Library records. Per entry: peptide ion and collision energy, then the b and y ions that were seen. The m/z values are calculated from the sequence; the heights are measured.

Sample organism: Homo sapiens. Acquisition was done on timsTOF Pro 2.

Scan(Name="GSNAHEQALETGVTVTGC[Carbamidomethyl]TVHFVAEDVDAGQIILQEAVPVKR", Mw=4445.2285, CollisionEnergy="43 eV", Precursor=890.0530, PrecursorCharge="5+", m_z=[454.715, 499.335, 519.236, 596.242, 598.271, 598.404, 647.805, 669.441, 698.329, 724.301, 798.483, 818.973, 908.422, 926.542, 1037.465, 1039.626, 1138.512, 1152.710, 1195.534, 1265.794, 1450.874], h=[74, 34, 59, 49, 77, 38, 100, 37, 43, 68, 41, 49, 23, 46, 26, 53, 29, 28, 40, 17, 53], ion=["b9++", "y4", "b10++", "b6", "b12++", "y5", "b13++", "y6", "b14++", "b7", "y7", "y15++", "b9", "y8", "b10", "y9", "b11", "y10", "b12", "y11", "y13"])

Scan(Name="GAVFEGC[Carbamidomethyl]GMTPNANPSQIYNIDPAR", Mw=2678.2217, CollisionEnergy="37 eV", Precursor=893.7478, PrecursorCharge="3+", m_z=[343.209, 375.203, 458.236, 504.245, 637.330, 685.363, 694.352, 721.297, 729.870, 835.418, 848.426, 885.942, 909.359, 961.510, 1010.407, 1088.499, 1089.569, 1176.601, 1221.503, 1226.555, 1273.654, 1387.696, 1406.583], h=[70, 69, 59, 52, 85, 33, 65, 37, 100, 56, 52, 89, 56, 11, 76, 50, 71, 87, 15, 57, 38, 41, 8], ion=["y3", "b4", "y4", "b5", "y11++", "y6", "y12++", "b7", "y13++", "y15++", "y7", "y16++", "b9", "y8", "b10", "y20++", "y9", "y10", "b12", "y22++", "y11", "y12", "b14"])

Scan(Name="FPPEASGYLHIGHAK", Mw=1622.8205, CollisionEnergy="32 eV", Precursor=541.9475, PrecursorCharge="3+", m_z=[412.230, 525.314, 577.309, 629.293, 641.831, 662.373, 690.357, 738.883, 739.365, 775.457, 938.521, 995.542, 1082.574, 1153.611, 1282.654], h=[68, 51, 75, 59, 77, 47, 100, 80, 73, 66, 20, 6, 31, 21, 25], ion=["y4", "y5", "y11++", "b6", "y12++", "y6", "y13++", "y14++", "b14++", "y7", "y8", "y9", "y10", "y11", "y12"])

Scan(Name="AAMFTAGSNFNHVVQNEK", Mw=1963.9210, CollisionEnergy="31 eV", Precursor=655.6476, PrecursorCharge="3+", m_z=[274.122, 390.198, 421.190, 484.251, 518.257, 522.238, 557.786, 614.807, 617.325, 650.297, 686.834, 716.394, 722.352, 772.876, 846.410, 911.931, 947.449, 1372.660], h=[31, 13, 19, 4, 35, 19, 4, 49, 25, 9, 92, 53, 78, 100, 67, 25, 20, 8], ion=["b3", "y3", "b4", "y8++", "y4", "b5", "y9++", "y10++", "y5", "b7", "y12++", "y6", "y13++", "y14++", "y15++", "y16++", "y17++", "y12"])

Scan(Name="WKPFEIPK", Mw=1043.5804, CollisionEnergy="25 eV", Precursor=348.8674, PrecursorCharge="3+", m_z=[244.166, 357.250, 486.292, 633.361, 730.413], h=[56, 100, 44, 54, 56], ion=["y2", "y3", "y4", "y5", "y6"])

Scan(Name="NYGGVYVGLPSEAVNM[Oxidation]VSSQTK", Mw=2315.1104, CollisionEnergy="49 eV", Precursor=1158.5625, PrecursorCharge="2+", m_z=[550.283, 649.352, 654.288, 753.357, 810.378, 923.462, 1020.515, 1393.663, 1563.768], h=[59, 41, 30, 28, 41, 100, 45, 46, 6], ion=["y5", "y6", "b6", "b7", "b8", "b9", "b10", "y13", "y15"])

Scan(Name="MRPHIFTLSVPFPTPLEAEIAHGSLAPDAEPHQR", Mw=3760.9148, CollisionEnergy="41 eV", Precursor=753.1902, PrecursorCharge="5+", m_z=[269.148, 303.178, 318.176, 391.710, 440.236, 442.234, 475.228, 498.776, 510.746, 522.261, 537.289, 542.292, 591.826, 635.345, 640.353, 666.332, 707.845, 737.369, 743.363, 782.413, 852.396, 861.463, 864.427, 883.461, 899.945, 949.449, 964.466, 996.545, 1020.486, 1021.008, 1069.535, 1082.567, 1083.577, 1120.059, 1133.570, 1168.585, 1182.645, 1220.602, 1242.119, 1277.623, 1279.698, 1414.682, 1426.766], h=[32, 19, 14, 36, 13, 17, 40, 26, 20, 22, 100, 50, 20, 24, 11, 7, 22, 42, 16, 6, 13, 18, 14, 18, 35, 52, 18, 16, 17, 10, 60, 4, 13, 6, 12, 16, 17, 4, 13, 12, 10, 13, 10], ion=["y4++", "y2", "b5++", "b6++", "y3", "b7++", "y8++", "b8++", "y9++", "b4", "y4", "b9++", "b10++", "b5", "b11++", "y5", "y13++", "y6", "y14++", "b6", "y7", "b15++", "y16++", "b7", "y17++", "y8", "y18++", "b8", "y9", "y19++", "y20++", "b19++", "b9", "y21++", "y10", "y22++", "b10", "y11", "y23++", "y12", "b11", "y13", "b12"])

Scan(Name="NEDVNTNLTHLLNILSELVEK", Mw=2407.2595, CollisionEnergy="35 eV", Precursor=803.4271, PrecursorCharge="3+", m_z=[244.093, 359.120, 458.188, 626.302, 682.844, 704.383, 739.865, 754.938, 796.407, 817.467, 852.949, 868.501, 919.025, 930.551, 976.047, 1025.581, 1044.594, 1083.094, 1147.616], h=[70, 74, 53, 37, 50, 71, 77, 77, 73, 31, 100, 47, 31, 42, 80, 38, 34, 69, 31], ion=["b2", "b3", "b4", "b11++", "b12++", "y6", "b13++", "y13++", "b14++", "y7", "b15++", "y15++", "y16++", "y8", "y17++", "y18++", "y9", "y19++", "y20++"])

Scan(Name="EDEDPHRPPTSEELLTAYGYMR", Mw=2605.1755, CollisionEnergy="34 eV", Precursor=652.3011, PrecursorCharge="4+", m_z=[345.157, 469.223, 488.710, 526.244, 673.326, 689.308, 695.797, 760.318, 760.345, 816.860, 861.392, 873.402, 879.359, 1174.512, 1261.544], h=[6, 40, 59, 77, 44, 83, 21, 100, 62, 70, 37, 79, 52, 26, 32], ion=["y5++", "y3", "b8++", "y4", "y11++", "y5", "b12++", "b13++", "y6", "b14++", "y7", "b15++", "b7", "b10", "b11"])

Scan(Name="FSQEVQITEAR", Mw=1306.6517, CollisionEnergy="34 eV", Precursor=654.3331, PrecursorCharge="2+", m_z=[246.156, 375.199, 476.246, 492.209, 589.330, 591.277, 717.389, 719.336, 816.457, 832.420, 945.500, 1073.559, 1160.591], h=[48, 39, 35, 35, 100, 54, 64, 58, 89, 9, 74, 27, 15], ion=["y2", "y3", "y4", "b4", "y5", "b5", "y6", "b6", "y7", "b7", "y8", "y9", "y10"])

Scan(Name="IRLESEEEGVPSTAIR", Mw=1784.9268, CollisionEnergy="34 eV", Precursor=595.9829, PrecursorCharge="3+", m_z=[322.690, 372.224, 429.222, 460.288, 512.319, 522.254, 547.320, 599.351, 644.373, 714.354, 728.394, 800.462, 857.436, 929.505, 986.479, 1043.500, 1142.569], h=[32, 19, 41, 34, 20, 19, 24, 40, 100, 17, 19, 26, 13, 17, 7, 22, 20], ion=["y6++", "y7++", "b7++", "y4", "b4", "b9++", "y5", "b5", "y6", "b13++", "b6", "y8", "b7", "y9", "b8", "b9", "b10"])

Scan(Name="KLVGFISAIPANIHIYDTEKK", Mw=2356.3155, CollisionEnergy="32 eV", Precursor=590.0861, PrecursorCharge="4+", m_z=[242.186, 404.250, 505.298, 545.345, 573.811, 620.325, 630.833, 658.429, 666.351, 714.878, 745.461, 771.420, 783.388, 806.938, 816.498, 850.454, 896.472, 929.582, 1033.531, 1260.658, 1331.695, 1428.748], h=[58, 21, 33, 26, 45, 27, 24, 16, 35, 100, 10, 19, 31, 29, 62, 22, 36, 64, 19, 21, 12, 27], ion=["b2", "y3", "y4", "b5", "y9++", "y5", "y10++", "b6", "y11++", "y12++", "b7", "y13++", "y6", "y14++", "b8", "y15++", "y7", "b9", "y8", "y10", "y11", "y12"])